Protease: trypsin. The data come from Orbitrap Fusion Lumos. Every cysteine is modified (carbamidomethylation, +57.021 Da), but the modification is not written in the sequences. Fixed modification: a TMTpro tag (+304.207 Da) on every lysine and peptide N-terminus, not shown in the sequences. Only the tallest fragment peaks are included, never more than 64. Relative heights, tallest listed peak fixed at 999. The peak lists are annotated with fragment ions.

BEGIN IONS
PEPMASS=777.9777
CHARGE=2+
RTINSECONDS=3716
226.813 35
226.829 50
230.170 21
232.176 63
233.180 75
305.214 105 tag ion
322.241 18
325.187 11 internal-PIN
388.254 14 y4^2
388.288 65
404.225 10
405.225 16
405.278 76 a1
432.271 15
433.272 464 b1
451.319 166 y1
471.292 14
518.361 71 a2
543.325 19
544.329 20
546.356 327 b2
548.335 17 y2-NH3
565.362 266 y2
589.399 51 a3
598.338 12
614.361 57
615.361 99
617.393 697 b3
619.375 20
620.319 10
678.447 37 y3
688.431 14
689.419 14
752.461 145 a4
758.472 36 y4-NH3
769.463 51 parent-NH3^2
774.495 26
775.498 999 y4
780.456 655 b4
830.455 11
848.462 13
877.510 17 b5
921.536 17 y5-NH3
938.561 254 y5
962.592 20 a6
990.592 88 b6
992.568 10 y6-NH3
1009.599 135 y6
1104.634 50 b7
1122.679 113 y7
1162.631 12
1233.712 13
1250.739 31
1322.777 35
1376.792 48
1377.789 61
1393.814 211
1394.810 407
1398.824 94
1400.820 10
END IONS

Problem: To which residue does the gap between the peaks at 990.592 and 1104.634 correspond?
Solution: The spacing comes out at 114.042. That corresponds to asparagine (N), residue mass 114.043.

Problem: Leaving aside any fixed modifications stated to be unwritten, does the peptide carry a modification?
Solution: No modifications to list.

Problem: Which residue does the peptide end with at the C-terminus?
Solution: Lysine, written K.

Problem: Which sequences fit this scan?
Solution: {"QLAYPINK": "99%"}

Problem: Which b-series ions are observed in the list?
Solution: b1, b2, b3, b4, b5, b6 and b7.